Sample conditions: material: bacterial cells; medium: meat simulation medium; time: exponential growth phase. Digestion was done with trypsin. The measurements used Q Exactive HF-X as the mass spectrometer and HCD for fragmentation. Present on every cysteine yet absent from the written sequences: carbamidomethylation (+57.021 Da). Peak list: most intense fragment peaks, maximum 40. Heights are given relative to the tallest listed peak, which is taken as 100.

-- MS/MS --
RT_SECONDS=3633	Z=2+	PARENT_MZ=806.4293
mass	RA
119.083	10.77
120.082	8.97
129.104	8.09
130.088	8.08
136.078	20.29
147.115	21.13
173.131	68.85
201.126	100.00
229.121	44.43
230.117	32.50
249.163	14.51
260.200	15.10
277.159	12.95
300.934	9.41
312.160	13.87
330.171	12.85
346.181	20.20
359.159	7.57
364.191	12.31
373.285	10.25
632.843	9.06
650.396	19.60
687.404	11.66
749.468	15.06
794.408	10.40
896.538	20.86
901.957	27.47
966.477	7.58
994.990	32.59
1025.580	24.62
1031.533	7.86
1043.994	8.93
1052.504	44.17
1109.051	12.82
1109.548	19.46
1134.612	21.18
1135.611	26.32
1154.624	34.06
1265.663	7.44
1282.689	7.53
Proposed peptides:
  DLTQEEFVNYLIK	secure
PTMs: none | Chemical formula: C74H114N16O24 | Monoisotopic mass: 1610.8192 Da | Intensity explained: 57% | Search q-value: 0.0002 | Source protein: Diadenylate cyclase (cdaA, A0AAW9K5A5) | Residues: 240-252
Annotation:
120.082 imm(F)
129.104 y1-H2O
130.088 y1-NH3
136.078 imm(Y)
147.115 y1
201.126 a2
229.121 b2
230.117 TQ internal
249.163 YL-CO internal
260.200 y2
277.159 YL internal
312.160 b3-H2O
330.171 b3
359.159 TQE internal
373.285 y3
632.843 y10-H2O^2
650.396 y5
749.468 y6
896.538 y7
1025.580 y8
1154.624 y9
1265.663 y10-NH3
1282.689 y10